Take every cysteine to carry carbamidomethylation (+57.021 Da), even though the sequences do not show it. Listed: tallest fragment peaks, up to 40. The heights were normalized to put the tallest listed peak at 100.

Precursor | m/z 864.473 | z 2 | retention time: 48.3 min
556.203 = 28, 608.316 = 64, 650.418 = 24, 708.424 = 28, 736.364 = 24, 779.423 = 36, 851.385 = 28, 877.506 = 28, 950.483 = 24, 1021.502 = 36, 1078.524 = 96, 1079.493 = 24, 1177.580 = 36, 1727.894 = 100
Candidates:
#1 AVLGPLVGAVDQGTSSTR (high)
PTMs: none
Calculated monoisotopic mass: 1726.9214 Da
Explained intensity: 60%
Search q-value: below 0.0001
Observed mass: 1726.931 Da
Order not shown by the fragments: A1-V2, L3-L6, A9-V10, G13-R18
Peak labels: 1078.524 -> y11 | 608.316 -> y6 | 1021.502 -> y10 | 1177.580 -> y12 | 779.423 -> y16(2+) | 851.385 -> y8 | 650.418 -> b7 | 736.364 -> y7

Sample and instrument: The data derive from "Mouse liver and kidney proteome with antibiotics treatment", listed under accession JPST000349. The sample was taken from Mus musculus. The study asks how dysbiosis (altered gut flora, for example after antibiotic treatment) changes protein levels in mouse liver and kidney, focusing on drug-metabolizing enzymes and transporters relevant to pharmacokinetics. Sample conditions: material: kidney. Proteins were proteolysed with trypsin. Data were collected on TripleTOF 5600.